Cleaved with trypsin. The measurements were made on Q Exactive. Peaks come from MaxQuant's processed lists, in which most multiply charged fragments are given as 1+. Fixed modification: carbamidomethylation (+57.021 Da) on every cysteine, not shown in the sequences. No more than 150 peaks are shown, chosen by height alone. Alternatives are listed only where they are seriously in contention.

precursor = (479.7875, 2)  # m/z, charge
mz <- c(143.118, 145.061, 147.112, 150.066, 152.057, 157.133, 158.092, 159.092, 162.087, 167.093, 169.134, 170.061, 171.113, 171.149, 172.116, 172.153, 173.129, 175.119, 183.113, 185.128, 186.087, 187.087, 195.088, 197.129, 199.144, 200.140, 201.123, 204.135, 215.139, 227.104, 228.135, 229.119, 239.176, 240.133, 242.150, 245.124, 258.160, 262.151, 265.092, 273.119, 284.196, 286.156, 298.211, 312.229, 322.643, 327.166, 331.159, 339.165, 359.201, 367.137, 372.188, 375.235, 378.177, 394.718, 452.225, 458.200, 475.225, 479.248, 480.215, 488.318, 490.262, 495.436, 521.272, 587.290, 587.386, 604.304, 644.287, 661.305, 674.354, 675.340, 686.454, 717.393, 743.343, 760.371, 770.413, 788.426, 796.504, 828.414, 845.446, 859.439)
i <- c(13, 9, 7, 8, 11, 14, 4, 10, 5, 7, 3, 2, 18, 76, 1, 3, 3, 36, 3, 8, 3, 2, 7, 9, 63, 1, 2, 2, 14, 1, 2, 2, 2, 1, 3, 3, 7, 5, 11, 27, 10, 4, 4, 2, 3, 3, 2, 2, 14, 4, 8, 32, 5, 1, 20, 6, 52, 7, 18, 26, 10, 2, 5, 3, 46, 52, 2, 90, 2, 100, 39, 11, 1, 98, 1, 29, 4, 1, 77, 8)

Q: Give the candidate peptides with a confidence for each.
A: {"SGQVVLLSR": "secure"}

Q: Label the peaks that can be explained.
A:
175.119: y1
262.151: y2
375.235: y3
488.318: y4
587.386: y5
686.454: y6
145.061: b2
273.119: b3
372.188: b4
158.092: y1-NH3
796.504: y7-H2O
245.124: a3
312.229: int VVL

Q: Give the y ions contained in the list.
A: y1, y2, y3, y4, y5 and y6.

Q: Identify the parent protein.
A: Rab-GAP TBC domain-containing protein (tbc-17, Q9U2D8), residues 1012 to 1020.